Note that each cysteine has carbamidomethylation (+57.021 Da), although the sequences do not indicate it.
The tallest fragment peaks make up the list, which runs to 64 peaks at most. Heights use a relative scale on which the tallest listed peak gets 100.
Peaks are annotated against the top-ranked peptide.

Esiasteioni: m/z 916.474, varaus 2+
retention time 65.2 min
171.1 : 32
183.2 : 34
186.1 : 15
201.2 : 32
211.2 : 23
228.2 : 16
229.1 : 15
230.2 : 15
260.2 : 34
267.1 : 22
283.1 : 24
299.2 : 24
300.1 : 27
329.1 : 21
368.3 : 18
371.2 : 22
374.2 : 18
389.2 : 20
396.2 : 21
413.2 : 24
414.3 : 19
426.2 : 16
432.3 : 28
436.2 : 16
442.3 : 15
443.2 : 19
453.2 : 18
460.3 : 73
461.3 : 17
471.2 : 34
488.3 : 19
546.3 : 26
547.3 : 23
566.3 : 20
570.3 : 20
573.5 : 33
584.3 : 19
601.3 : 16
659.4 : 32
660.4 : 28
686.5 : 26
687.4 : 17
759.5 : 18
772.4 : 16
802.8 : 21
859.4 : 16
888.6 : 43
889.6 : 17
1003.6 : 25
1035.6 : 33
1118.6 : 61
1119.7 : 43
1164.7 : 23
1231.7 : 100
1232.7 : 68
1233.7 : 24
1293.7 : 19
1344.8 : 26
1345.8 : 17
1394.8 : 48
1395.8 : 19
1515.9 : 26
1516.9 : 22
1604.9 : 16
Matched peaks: [(1231.7, "y11"), (460.3, "y4"), (1232.7, "y11+i"), (1118.6, "y10"), (888.6, "y8"), (1119.7, "y10+i"), (471.2, "b5-NH3"), (260.2, "y2"), (573.5, "y5"), (171.1, "b2-H2O"), (300.1, "b3-NH3"), (686.5, "y6 or a7"), (1344.8, "y12"), (1515.9, "y14"), (1003.6, "y9"), (299.2, "b3-H2O"), (1516.9, "y14+i"), (371.2, "y3-H2O"), (389.2, "y3"), (584.3, "b6-NH3"), (488.3, "b5"), (374.2, "b4"), (461.3, "y4+i"), (889.6, "y8+i"), (1345.8, "y12+i"), (601.3, "b6"), (442.3, "y4-H2O")]
Leading candidate: STQGNILDDSDLIAELK
Certainty: secure
PTMs: none | Elemental formula: C77H130N20O31 | Calculated monoisotopic mass: 1830.9211 Da | Matched intensity: 52% | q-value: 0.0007 | From protein: Dynein heavy chain, putative (Tb11.01.3010, Q383F6) | Protein positions: 3343-3359 | Observed mass: 1830.933 Da | Residues the ladder does not order: S1-Q3, S10-L12, L16-K17

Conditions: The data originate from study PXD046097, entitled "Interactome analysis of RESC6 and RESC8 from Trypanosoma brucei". Origin (species): Trypanosoma brucei. Recorded for this sample: strain: procyclic form 29-13; material: mitochondrial extract; extract: streptavidin pulldown of biotinylated proteins; genotype: RESC8-TurboID, RESC14 RNAi. Enzymatic digestion was performed using trypsin. The mass spectrometer used was Orbitrap Fusion Lumos, with HCD as the fragmentation method. MS2 resolution: low (0.5 m/z tolerance).